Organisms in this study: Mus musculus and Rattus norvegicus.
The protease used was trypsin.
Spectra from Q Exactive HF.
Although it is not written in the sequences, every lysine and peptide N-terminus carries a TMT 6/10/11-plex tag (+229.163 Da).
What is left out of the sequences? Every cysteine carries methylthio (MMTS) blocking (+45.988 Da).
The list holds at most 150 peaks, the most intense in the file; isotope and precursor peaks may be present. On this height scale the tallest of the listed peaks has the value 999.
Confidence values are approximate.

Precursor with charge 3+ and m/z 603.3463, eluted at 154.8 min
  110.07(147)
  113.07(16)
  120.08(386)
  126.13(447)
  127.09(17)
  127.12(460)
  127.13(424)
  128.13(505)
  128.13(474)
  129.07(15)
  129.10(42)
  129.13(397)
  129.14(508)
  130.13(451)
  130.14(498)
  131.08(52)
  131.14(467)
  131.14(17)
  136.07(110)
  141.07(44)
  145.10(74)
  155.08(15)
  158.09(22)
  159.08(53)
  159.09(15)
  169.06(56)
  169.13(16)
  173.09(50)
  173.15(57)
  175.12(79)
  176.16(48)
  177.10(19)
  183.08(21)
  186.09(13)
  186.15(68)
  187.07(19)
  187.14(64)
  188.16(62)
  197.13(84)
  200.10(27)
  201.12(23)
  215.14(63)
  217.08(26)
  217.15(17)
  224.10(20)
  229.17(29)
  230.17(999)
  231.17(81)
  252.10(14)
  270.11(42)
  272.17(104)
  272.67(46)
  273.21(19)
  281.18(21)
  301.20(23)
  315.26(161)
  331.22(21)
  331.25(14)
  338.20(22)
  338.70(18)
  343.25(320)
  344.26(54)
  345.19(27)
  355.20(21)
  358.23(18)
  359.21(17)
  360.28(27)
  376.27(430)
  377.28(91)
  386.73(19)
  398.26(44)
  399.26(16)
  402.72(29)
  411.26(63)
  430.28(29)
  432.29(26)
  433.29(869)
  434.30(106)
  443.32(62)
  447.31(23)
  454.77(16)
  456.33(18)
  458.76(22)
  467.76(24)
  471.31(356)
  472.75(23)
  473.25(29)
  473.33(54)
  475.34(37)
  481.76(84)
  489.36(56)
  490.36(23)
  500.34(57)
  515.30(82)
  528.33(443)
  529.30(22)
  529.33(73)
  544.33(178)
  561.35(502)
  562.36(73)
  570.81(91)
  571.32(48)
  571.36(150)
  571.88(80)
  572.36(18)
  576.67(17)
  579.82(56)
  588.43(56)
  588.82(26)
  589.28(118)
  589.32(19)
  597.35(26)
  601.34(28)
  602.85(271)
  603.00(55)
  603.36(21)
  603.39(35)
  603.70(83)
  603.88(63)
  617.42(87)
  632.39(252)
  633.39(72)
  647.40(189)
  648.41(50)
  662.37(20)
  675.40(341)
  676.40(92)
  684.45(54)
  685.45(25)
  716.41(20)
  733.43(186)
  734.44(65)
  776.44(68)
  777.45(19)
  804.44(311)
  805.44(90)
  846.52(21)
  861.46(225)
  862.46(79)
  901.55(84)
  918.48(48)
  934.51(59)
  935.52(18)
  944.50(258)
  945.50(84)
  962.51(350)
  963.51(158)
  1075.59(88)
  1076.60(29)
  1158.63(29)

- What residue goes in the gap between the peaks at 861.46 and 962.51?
  The step is 101.05; threonine (T) has residue mass 101.05 and matches it.

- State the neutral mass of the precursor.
  1807.017 Da, where the mass equals 3 times (m/z − 1.00728).

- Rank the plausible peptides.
    LQGFEGTLTAQGK [0.99]

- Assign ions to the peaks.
  - y1 +K, 376.27
- y2 +G, 433.29
- y2^2+, 217.15
- y3 +Q, 561.35
- y3^2+, 281.18
- y4 +A, 632.39
- y5 +T, 733.43
- y6 +L, 846.52
- b1 +L, 343.25
- b2 +Q, 471.31
- b3 +G, 528.33
- b4 +F, 675.40
- b5 +E, 804.44
- b6 +G, 861.46
- b7 +T, 962.51
- b8 +L, 1075.59
- y3-NH3, 544.33
- y3-NH3^2+, 272.67
- y5-NH3, 716.41
- b7-H2O, 944.50
- b9-H2O, 1158.63
- a1, 315.26
- a2, 443.32
- a3, 500.34
- a4, 647.40
- a5, 776.44
- a7, 934.51
- int(GT-CO), 131.08
- int(GT-H2O), 141.07
- int(TA-CO), 145.10
- int(TA-H2O), 155.08
- int(QG-CO), 158.09
- int(GT), 159.08
- int(EG-H2O), 169.06
- int(TA), 173.09
- int(QG), 186.09
- int(EG), 187.07
- int(TL-CO), 187.14
- int(TL-H2O), 197.13
- int(AQ), 200.10
- int(TL), 215.14
- imm. F, 120.08
- cleaved tag, 230.17
- tag reporter, 126.13
- tag reporter, 127.12
- tag reporter, 127.13
- tag reporter, 128.13
- tag reporter, 128.13
- tag reporter, 129.13
- tag reporter, 129.14
- tag reporter, 130.13
- tag reporter, 130.14
- tag reporter, 131.14
- tag reporter, 131.14
- cleaved tag isotope, 231.17
- b1 isotope, 344.26
- y1 isotope, 377.28
- y2 isotope, 434.30
- b3 isotope, 529.33
- y3 isotope, 562.36
- y4 isotope, 633.39
- a4 isotope, 648.41
- b4 isotope, 676.40
- y5 isotope, 734.44
- a5 isotope, 777.45
- b5 isotope, 805.44
- b6 isotope, 862.46
- a7 isotope, 935.52
- b7-H2O isotope, 945.50
- b7 isotope, 963.51